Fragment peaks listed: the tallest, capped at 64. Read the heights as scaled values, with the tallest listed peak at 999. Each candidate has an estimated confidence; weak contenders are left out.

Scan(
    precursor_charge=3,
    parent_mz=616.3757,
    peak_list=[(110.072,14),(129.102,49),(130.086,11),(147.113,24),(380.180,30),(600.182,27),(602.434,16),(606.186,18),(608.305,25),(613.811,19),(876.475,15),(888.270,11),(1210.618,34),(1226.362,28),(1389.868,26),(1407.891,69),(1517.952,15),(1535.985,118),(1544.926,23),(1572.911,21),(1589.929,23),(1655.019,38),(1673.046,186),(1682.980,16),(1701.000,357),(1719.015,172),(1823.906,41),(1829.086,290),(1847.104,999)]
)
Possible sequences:
1. SSHKTFRIKRFLAKK, probability 90%
Molecular formula: C85H143N27O19
Calculated mass: 1846.1054 Da
Error: -0.0 ppm
Explained intensity: 69%
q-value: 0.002
What each peak is: 110.07 is H immonium, 129.10 is y1-H2O, 130.09 is y1-NH3, 147.11 is y1, 1407.89 is y11, 1535.99 is y12, 1572.91 is b13, 1673.05 is y13, 1682.98 is b14-H2O, 1701.00 is b14, 1847.10 is p

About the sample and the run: The sample: organism: Homo sapiens infected with Mycobacterium bovis BCG; strain: THP-1; material: macrophage-like cells (PMA-differentiated); treatment: infection with BCG-GFP; extract: HLA class I-bound peptides (W6/32 immunoprecipitation); fraction: pooled even HPLC fractions. A protease was not used on the sample before the peptides were measured. Spectra from Orbitrap Fusion Lumos.